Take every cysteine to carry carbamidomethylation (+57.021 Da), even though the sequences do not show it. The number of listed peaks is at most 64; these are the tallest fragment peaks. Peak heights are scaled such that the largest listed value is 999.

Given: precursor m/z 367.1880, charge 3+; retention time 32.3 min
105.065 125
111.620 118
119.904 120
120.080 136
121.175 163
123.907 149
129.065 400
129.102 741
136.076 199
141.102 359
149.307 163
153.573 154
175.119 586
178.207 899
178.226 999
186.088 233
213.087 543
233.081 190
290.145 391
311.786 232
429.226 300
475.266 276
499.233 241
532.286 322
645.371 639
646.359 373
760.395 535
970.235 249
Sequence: GANPDLK[GG]DR (0.99)
Chemical formula: C44H74N16O17 | Error: +0.4 ppm | Matched intensity: 32% | Bonds covered: 7 of 8 | Source protein: Cyclin-dependent kinase 4 inhibitor C (CDKN2C, P42773) | Taxon: Homo sapiens
Peak identities: {"b2": 129.065, "y1": 175.119, "y2": 290.145, "y6^2+": 429.226, "y3": 532.286, "y4": 645.371, "y5": 760.395}

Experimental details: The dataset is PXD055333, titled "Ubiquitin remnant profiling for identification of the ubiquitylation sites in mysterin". Taxonomy: Homo sapiens. Sample conditions: strain: HEK293T; material: cells; genotype: mysterin RING finger and RZ finger mutant (H4014N/H4509A) overexpression; extract: K-ε-GG ubiquitin remnant peptide enrichment. Protease used: trypsin. The measurements used Orbitrap Fusion Lumos as the mass spectrometer and HCD for fragmentation.